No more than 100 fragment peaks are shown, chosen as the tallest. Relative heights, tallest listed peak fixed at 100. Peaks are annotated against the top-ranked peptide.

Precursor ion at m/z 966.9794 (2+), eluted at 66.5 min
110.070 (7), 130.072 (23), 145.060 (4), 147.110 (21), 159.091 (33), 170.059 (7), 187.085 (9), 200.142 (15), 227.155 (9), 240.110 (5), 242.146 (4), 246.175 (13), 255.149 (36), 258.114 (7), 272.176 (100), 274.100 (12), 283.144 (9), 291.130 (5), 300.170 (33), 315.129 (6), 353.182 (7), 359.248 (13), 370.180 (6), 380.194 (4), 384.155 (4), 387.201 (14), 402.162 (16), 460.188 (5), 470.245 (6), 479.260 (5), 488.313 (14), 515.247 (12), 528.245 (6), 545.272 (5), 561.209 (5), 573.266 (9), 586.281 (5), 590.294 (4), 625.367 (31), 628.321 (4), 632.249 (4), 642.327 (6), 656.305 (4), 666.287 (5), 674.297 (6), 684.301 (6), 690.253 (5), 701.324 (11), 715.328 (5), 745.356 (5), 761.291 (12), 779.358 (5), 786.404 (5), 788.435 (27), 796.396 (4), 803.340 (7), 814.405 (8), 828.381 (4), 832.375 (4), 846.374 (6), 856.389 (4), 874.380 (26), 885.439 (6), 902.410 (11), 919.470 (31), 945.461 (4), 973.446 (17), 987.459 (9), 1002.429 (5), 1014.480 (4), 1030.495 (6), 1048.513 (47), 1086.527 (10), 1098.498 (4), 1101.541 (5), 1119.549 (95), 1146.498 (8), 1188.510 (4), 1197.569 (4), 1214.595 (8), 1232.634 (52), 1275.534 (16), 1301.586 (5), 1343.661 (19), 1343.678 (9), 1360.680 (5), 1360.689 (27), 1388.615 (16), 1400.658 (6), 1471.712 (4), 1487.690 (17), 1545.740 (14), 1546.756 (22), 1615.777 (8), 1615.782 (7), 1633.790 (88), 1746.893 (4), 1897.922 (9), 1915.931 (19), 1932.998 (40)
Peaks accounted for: 147.110 y1 +K, 488.313 y4 +ELV, 625.367 y5 +H, 788.435 y6 +Y, 919.470 y7 +M, 1048.513 y8 +E, 1119.549 y9 +A, 1232.634 y10 +L, 1360.689 y11 +Q, 1546.756 y13 +GE, 1633.790 y14 +S, 300.170 b2 +WL, 387.201 b3 +S, 573.266 b5 +GE, 701.324 b6 +Q, 814.405 b7 +L, 885.439 b8 +A, 1014.480 b9 +E, 1030.495 y8-H2O, 1101.541 y9-H2O, 1343.661 y11-NH3, 1471.712 y12-H2O, 1615.777 y14-H2O, 684.301 b6-NH3, 796.396 b7-H2O, 272.176 a2, 545.272 a5, 145.060 internal SG, 315.129 internal GEQ, 380.194 internal HEL, 402.162 internal SGEQ, 479.260 internal HELV, 561.209 internal EMYH, 110.070 H immonium, 159.091 W immonium
Possible peptides:
1. WLSGEQLAEMYHELVK, 0.99
Formula: C88H133N21O26S; Precursor error: -0.5 ppm; Intensity explained: 57%; Bonds covered: 11 of 15; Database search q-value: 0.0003; Residues whose order the peaks leave open: W1-L2, G4-E5, E13-V15

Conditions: Enzyme: trypsin.